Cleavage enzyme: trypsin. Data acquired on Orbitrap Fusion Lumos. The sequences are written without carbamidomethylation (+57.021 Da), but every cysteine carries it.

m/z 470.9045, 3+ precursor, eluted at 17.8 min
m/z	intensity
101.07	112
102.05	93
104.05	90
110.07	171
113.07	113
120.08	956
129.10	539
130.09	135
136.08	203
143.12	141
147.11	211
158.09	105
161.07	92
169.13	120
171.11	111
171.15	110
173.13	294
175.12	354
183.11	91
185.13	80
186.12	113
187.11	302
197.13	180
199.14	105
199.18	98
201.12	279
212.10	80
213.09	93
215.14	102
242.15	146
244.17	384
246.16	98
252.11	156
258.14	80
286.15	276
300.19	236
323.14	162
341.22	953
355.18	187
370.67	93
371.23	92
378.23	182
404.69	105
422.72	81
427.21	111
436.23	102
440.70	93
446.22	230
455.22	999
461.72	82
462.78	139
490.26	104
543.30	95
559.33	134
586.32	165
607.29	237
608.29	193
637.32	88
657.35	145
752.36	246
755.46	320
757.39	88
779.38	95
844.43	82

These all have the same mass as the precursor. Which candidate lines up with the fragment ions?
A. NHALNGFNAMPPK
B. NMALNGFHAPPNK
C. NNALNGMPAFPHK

A, peptide NHALNGFNAMPPK. Totals of matched b and y ions: 10 for A, 1 for B and 1 for C.

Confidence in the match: firm
Peak annotations: 104.05 [imm M] | 110.07 [imm H] | 120.08 [imm F] | 129.10 [y1-18] | 130.09 [y1-17] | 147.11 [y1] | 171.11 [y3^2] | 244.17 [y2] | 252.11 [b2] | 323.14 [b3] | 341.22 [y3] | 436.23 [b4] | 543.30 [y5] | 607.29 [b6] | 657.35 [y6]